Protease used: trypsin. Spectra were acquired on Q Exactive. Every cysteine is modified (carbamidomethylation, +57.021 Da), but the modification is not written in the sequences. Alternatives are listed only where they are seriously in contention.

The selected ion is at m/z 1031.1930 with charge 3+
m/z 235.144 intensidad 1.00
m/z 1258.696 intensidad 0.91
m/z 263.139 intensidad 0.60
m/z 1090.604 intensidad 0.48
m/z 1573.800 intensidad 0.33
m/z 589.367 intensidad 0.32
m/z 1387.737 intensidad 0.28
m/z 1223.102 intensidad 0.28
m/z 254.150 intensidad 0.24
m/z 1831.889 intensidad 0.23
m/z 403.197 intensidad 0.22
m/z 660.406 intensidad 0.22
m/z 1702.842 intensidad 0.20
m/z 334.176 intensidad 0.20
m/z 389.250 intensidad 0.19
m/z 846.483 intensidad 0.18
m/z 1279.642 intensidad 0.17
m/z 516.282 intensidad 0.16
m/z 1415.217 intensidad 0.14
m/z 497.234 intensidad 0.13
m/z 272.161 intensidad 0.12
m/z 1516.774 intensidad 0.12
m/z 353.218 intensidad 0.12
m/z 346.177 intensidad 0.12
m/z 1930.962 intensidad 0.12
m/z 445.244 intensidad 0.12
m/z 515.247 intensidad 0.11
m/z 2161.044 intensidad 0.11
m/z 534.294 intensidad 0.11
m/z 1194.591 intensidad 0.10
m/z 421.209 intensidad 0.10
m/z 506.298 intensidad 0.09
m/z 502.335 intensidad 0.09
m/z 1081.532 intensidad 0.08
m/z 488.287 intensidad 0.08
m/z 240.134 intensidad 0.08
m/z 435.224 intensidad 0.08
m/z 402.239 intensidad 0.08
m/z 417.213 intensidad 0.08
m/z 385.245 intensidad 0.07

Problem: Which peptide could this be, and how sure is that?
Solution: YVASLLGGAVTEVEEGEEPAPFWASLGGKK (confidence 99%)

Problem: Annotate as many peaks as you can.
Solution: a2 (235.144) | internal ASL-H2O (254.150) | b2 (263.139) | internal ASL (272.161) | b3 (334.176) | internal ASLL (385.245) | y4 (389.250) | b4-H2O (403.197) | b4 (421.209) | y5 (502.335) | a5 (506.298) | b5-H2O (516.282) | b5 (534.294) | y6 (589.367) | y7 (660.406) | y8 (846.483) | y10 (1090.604) | y23^2 (1194.591) | y24^2 (1223.102) | y12 (1258.696) | y25^2 (1279.642) | y13 (1387.737) | y28^2 (1415.217) | y14 (1516.774) | y15 (1573.800) | y16 (1702.842) | y17 (1831.889) | y20 (2161.044)